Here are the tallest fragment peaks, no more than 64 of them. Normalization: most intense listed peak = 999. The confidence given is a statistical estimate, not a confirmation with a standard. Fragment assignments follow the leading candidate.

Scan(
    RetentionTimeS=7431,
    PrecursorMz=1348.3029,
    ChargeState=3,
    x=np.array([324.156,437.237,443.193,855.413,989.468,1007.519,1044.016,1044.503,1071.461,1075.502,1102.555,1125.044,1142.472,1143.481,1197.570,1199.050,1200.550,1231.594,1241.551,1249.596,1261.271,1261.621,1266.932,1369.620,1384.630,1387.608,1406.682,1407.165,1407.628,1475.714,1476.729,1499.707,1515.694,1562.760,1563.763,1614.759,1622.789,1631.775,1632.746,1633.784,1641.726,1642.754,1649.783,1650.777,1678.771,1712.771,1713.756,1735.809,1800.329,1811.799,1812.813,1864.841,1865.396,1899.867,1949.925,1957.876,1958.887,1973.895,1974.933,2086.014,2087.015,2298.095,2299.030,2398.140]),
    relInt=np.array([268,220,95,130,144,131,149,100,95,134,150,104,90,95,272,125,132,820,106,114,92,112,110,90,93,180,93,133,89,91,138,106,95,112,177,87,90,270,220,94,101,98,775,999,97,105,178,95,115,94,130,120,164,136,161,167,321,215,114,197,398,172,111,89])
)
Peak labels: internal PPE 324.156 | internal PPEL 437.237 | internal PDVM 443.193 | b9 989.468 | b10 1102.555 | y23^2 1197.570 | b11 1231.594 | y14 1387.608 | b13 1475.714 | b13+i 1476.729 | y15 1515.694 | b14 1562.760 | b14+i 1563.763 | b15-H2O 1631.775 | b15-NH3 1632.746 | b31-H2O^2 1633.784 | b31^2 1642.754 | b15 1649.783 | b15+i 1650.777 | y19 1957.876 | y19+i 1958.887 | b19 2086.014 | b19+i 2087.015 | b21 2298.095
Sequences that fit:
* ADDAFEALRIEPFSSPPELPDVMKPQDSGGSANEQAVQ [0.90]
Precursor mass error: -0.8 ppm; Matched intensity: 58%; Bond coverage: 11 of 37; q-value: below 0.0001; Neutral mass: 4041.887 Da; Stretches of unproven order: A1-R9, P12-F13, P16-L19, P20-D21, V22-M23, P25-S31, A32-Q38

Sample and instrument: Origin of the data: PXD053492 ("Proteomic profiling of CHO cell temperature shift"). The sample comes from Cricetulus griseus. Experimental condition: strain: CHO-K1 (monoclonal antibody producing); material: cells; medium: SFM-II; treatment: 37 °C (no shift). enzyme=trypsin. Spectra were acquired by HCD fragmentation; the instrument was Orbitrap Eclipse.